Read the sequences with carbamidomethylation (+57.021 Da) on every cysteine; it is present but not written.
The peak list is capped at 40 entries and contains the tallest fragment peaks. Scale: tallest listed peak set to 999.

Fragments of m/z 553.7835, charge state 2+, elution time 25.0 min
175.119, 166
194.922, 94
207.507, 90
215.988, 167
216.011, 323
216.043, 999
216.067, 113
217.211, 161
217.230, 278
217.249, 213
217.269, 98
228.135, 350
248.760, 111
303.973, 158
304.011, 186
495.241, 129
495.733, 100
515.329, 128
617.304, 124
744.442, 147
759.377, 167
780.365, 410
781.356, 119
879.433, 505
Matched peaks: [(175.119, "y1"), (228.135, "b2"), (495.241, "y8-H2O^2"), (495.733, "y8-NH3^2"), (617.304, "y5"), (780.365, "y6"), (879.433, "y7")]
Best match: VQVYQEANR
Chance of being right: 99%
Elemental formula: C47H75N15O16
Precursor error: +0.7 ppm
Intensity explained: 33%
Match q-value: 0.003
Protein match: Phosphoribosyl pyrophosphate synthase-associated protein 2 (prpsap2, Q803V2)
Residues: 37-45
Protein's organism: Danio rerio
Precursor neutral mass: 1105.552 Da

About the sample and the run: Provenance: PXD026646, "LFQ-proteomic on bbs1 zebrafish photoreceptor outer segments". This sample is of Danio rerio origin. Study of the role of Bbs1/BBSome in zebrafish photoreceptor outer segment protein composition. Outer segments were mechanically isolated and sucrose-gradient enriched from adult (5 month) zygotic bbs1 mutants and wild-type sibling controls (4 pooled samples each) and analysed by label-free quantitative proteomics. Sample conditions: material: photoreceptor outer segments (retina); genotype: bbs1 knockout; time: adult, 5 months; extract: sucrose gradient enriched outer segments. Proteins were cut into peptides with trypsin. Spectra were recorded on Q Exactive HF using HCD fragmentation.